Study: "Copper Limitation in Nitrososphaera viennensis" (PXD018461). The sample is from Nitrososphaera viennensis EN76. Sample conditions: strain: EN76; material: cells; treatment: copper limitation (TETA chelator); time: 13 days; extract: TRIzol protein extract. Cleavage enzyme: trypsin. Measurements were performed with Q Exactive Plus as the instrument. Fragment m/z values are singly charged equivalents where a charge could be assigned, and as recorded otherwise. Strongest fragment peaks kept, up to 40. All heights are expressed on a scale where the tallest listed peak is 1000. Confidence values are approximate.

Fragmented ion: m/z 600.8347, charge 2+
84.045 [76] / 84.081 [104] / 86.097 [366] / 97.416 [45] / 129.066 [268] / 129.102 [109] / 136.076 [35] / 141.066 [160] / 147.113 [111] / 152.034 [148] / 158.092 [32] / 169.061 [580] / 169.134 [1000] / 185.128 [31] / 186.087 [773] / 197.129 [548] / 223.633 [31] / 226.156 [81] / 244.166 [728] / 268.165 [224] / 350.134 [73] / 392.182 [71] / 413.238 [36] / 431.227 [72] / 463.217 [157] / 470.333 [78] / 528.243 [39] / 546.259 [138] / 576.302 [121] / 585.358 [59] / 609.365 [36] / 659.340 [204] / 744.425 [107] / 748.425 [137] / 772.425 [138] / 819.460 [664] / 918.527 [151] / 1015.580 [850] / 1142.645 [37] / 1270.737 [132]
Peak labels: 147.113 is y1 | 244.166 is y2 | 470.333 is y4 | 585.358 is y5 | 748.425 is y6 | 819.460 is y7 | 918.527 is y8 | 1015.580 is y9 | 186.087 is b2 | 129.102 is y1-H2O | 226.156 is y2-H2O | 169.061 is b2-NH3 | 158.092 is a2 | 169.134 is internal-PV-CO | 197.129 is internal-PV | 268.165 is internal-PVA | 350.134 is internal-AYD | 392.182 is internal-YDL | 431.227 is internal-PVAY | 463.217 is internal-AYDL | 546.259 is internal-PVAYD | 659.340 is internal-PVAYDL | 84.045 is immonium Q-NH3 | 84.081 is immonium K-NH3 | 86.097 is immonium L/I | 136.076 is immonium Y
Likeliest peptide: GQPVAYDLLPK
Certainty: 0.99
Modifications: none | Molecular formula: C56H89N13O16 | From protein: Nitrogen regulatory protein P-II (glnB, A0A060HHF7) | Position in protein: 48-58 | Species: Nitrososphaera viennensis | Neutral mass: 1199.655 Da | Order taken from the database: G1-Q2